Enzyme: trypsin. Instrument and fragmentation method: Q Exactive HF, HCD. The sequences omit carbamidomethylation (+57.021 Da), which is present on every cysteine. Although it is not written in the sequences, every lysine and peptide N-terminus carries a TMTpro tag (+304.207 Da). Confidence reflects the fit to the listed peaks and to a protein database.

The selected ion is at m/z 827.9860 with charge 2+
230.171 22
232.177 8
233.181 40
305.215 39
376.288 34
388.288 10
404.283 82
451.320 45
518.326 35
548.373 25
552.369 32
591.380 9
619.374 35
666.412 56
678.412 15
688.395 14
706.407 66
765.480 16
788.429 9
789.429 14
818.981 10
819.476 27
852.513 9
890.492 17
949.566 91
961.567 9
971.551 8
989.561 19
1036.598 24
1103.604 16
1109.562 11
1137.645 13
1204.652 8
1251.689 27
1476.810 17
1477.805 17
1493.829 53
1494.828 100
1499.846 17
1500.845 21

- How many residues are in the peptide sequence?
  10 residues.

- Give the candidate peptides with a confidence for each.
  VNTSPSVNTK
Certainty: very strong

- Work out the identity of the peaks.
  305.22  cleaved tag
376.29  a1
404.28  b1
451.32  y1
518.33  b2
552.37  y2
591.38  a3
619.37  b3
666.41  y3
678.41  a4
688.40  b4-H2O
706.41  b4
765.48  y4
818.98  precursor-H2O^2+
819.48  precursor-NH3^2+
852.51  y5
890.49  b6
949.57  y6
961.57  a7
971.55  b7-H2O
989.56  b7
1036.60  y7
1103.60  b8
1137.65  y8
1204.65  b9
1251.69  y9

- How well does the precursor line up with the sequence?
  Computed m/z 827.9846, giving +1.7 ppm error.

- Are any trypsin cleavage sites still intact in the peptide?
  Zero.